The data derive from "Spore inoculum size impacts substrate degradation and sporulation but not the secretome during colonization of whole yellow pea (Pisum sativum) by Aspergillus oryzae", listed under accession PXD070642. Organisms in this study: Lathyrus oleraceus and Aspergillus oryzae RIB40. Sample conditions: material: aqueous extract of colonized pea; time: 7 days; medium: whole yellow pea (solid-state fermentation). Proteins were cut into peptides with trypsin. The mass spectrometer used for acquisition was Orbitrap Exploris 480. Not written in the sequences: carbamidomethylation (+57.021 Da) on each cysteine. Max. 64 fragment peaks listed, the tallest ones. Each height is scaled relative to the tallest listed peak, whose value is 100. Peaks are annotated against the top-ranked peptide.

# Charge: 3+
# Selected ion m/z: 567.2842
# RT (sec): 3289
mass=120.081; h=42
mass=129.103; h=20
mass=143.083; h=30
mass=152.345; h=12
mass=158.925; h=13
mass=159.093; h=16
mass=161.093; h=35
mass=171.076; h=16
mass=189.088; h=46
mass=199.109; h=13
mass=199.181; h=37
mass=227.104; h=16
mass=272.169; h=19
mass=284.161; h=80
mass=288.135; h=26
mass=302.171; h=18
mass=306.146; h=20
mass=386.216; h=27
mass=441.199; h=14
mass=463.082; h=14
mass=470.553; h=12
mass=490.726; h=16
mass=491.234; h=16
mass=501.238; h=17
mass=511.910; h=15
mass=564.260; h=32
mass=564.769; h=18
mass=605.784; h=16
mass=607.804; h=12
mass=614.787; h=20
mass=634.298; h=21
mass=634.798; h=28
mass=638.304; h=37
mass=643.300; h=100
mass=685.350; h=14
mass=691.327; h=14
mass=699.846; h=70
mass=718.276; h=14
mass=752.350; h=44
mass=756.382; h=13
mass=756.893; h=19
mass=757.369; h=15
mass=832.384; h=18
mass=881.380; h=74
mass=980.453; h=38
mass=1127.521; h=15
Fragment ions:
m/z 120.081: immonium F
m/z 161.093: a2
m/z 171.076: b2-H2O
m/z 189.088: b2
m/z 272.169: y2
m/z 284.161: b3-H2O
m/z 288.135: int. GTF-H2O
m/z 302.171: b3
m/z 306.146: int. GTF
m/z 386.216: y3
m/z 441.199: y7^2
m/z 490.726: y8^2
m/z 501.238: y4
m/z 564.260: y9^2
m/z 605.784: y10-H2O^2
m/z 614.787: y10^2
m/z 634.298: y11-H2O^2
m/z 634.798: y11-NH3^2
m/z 638.304: y5
m/z 643.300: y11^2
m/z 691.327: y12-NH3^2
m/z 699.846: y12^2
m/z 752.350: y6
m/z 756.382: y13^2
m/z 881.380: y7
m/z 980.453: y8
m/z 1127.521: y9
Peptide matches: {"STLLGTFVENHDNPR": 0.99}
Error: -1.0 ppm
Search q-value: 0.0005
Precursor neutral mass: 1698.831 Da